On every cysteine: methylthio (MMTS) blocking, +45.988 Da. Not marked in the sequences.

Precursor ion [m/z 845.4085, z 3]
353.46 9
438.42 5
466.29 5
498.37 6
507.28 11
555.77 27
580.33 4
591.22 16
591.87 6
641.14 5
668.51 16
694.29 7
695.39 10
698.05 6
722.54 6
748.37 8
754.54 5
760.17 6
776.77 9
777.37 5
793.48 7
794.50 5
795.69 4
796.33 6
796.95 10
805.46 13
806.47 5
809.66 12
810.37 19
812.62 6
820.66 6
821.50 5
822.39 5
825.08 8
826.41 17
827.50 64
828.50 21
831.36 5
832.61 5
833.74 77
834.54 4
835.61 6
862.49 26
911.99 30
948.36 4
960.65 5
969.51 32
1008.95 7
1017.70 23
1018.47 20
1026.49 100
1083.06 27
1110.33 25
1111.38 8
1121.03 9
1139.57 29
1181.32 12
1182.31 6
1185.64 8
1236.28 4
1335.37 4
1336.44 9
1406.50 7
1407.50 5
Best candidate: QQLINDVNNTNVAPHQQSQEEK (secure, 99%)
Modifications: none; Error: -4.7 ppm; Matched intensity: 52%; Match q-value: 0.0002; Observed mass: 2533.204 Da; Order not shown by the fragments: N9-T10, N11-V12, H15-K22
Peak identities: y18²⁺ (1026.49), y17²⁺ (969.51), y16²⁺ (911.99), y20²⁺ (1139.57), y19²⁺ (1083.06), y9²⁺ (555.77), y15²⁺ (862.49), y9 (1110.33), y18-H2O²⁺ (1017.70), y10²⁺ (591.22), b12-H2O²⁺ (668.51), y14²⁺ (805.46), y10 (1181.32), y8²⁺ (507.28), b6-NH3 (695.39), b20-H2O²⁺ (1121.03), b21-H2O²⁺ (1185.64), y9 isotope (1111.38), b7-H2O (793.48), b6-H2O (694.29), y12²⁺ (698.05), y10 isotope (1182.31), b4-NH3 (466.29), b5-NH3 (580.33)

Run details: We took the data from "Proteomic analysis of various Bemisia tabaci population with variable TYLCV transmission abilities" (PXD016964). Organism(s): Bemisia tabaci. Sample conditions: material: whole adult insects; medium: cotton seedlings. Proteolysis: trypsin. Acquisition instrument: LTQ Orbitrap Velos. Fragment masses are of low resolution, good to about 0.5 m/z.